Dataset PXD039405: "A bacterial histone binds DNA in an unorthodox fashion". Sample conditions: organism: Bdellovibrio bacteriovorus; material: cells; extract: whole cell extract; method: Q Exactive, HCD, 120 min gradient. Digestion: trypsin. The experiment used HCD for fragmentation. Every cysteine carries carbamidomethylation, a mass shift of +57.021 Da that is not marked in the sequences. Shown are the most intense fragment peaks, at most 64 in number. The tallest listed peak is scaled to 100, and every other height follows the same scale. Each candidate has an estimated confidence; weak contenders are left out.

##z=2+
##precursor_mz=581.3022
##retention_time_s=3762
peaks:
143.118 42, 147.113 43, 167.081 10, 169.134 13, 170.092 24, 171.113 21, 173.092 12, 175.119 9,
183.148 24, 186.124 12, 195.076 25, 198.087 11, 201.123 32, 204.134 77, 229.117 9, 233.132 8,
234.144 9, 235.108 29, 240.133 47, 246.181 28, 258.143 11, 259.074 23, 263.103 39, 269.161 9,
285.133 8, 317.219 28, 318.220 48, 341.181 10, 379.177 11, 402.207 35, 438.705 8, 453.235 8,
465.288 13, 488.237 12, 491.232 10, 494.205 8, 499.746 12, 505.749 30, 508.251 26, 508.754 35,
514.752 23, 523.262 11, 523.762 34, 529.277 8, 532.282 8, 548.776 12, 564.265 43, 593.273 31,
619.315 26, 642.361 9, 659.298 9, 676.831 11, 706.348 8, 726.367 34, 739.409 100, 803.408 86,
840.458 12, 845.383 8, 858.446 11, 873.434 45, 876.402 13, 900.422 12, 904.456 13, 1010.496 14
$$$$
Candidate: GTVTPIVDM(ox)GR - firm
Elemental formula: C48H84N14O17S; Precursor error: +3.3 ppm; Explained intensity: 27%; Backbone bonds with an ion: 7 of 10; Protein's organism: Bdellovibrio bacteriovorus; Order taken from the database: G1-V3, M9-G10
Interpreted peaks:
175.119: y_1
240.133: b_3-18
258.143: b_3
341.181: b_4-18
379.177: y_3
402.207: y_7^2
494.205: y_4
593.273: y_5
642.361: y_6-64
706.348: y_6
739.409: y_7-64
803.408: y_7
840.458: y_8-64
904.456: y_8